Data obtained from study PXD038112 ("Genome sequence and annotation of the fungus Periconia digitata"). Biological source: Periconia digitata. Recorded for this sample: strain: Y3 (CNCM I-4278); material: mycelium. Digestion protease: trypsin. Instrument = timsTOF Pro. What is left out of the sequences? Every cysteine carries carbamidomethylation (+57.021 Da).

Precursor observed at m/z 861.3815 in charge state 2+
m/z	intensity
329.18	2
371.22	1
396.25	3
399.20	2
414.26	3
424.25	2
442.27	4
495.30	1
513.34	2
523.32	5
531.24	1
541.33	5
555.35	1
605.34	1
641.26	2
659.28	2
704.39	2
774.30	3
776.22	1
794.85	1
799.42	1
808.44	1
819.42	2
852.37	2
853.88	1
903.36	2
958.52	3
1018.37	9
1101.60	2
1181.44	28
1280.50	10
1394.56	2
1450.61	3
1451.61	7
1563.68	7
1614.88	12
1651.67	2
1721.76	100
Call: ASLGLVYDEDEMHDK, 0.99
Mods: none; Precursor mass error: -7.5 ppm; Share of listed intensity explained: 78%; Protein: Alpha-actinin (PDIGIT_LOCUS6990, A0A9W4UCP6); Residues: 597-611; Taxon: Periconia digitata; Observed mass: 1720.748 Da; Peptide ends: one end was not made by the enzyme; Order not fixed by the main ion series: A1-S2, E11-M12, H13-K15
Interpreted peaks:
b4: 329.18
y3: 399.20
b5-H2O: 424.25
a6: 513.34
b6-H2O: 523.32
b6: 541.33
y5-H2O: 641.26
y5: 659.28
b7: 704.39
y6: 774.30
b8: 819.42
parent-H2O^2: 852.37
y8: 1018.37
y9: 1181.44
y10: 1280.50
y12: 1450.61
y13: 1563.68
parent: 1721.76